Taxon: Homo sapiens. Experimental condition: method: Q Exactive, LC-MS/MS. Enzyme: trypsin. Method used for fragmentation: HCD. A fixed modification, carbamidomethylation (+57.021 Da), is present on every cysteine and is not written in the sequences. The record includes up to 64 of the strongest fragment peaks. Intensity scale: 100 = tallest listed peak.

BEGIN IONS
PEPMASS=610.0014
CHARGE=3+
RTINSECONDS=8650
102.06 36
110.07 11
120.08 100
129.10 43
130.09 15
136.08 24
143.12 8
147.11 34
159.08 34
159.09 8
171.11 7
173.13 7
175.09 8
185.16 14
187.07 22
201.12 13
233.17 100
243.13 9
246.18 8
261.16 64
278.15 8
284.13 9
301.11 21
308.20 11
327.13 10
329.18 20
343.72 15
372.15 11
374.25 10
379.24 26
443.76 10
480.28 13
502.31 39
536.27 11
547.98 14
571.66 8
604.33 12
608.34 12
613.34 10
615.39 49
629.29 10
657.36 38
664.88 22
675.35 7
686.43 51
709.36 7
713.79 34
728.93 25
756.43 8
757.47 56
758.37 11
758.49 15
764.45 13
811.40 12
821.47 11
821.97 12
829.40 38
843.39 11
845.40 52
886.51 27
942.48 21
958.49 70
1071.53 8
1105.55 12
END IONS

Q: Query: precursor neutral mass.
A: 1826.982 Da, the result of (m/z minus 1.00728) times 3.

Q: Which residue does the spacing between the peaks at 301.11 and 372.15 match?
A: That is a gap of 71.04, so it matches alanine (A) (residue mass 71.04).

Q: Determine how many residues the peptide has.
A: 17 residues long.

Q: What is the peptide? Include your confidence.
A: {"DANAKLSELEAALQRAK": "99%"}

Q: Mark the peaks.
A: 147.11 (y1), 374.25 (y3), 502.31 (y4), 615.39 (y5), 308.20 (y5^2), 686.43 (y6), 343.72 (y6^2), 757.47 (y7), 379.24 (y7^2), 886.51 (y8), 443.76 (y8^2), 608.34 (y11^2), 664.88 (y12^2), 728.93 (y13^2), 764.45 (y14^2), 821.47 (y15^2), 547.98 (y15^3), 571.66 (y16^3), 187.07 (b2), 301.11 (b3), 372.15 (b4), 613.34 (b6), 829.40 (b8), 942.48 (b9), 1071.53 (b10), 536.27 (b10^2), 129.10 (y1-H2O), 130.09 (y1-NH3), 201.12 (y2-NH3), 811.40 (b8-H2O), 159.08 (a2), 604.33 (precursor-NH3^3), 243.13 (internal EL), 102.06 (Imm-E), 821.97 (y15^2 iso1)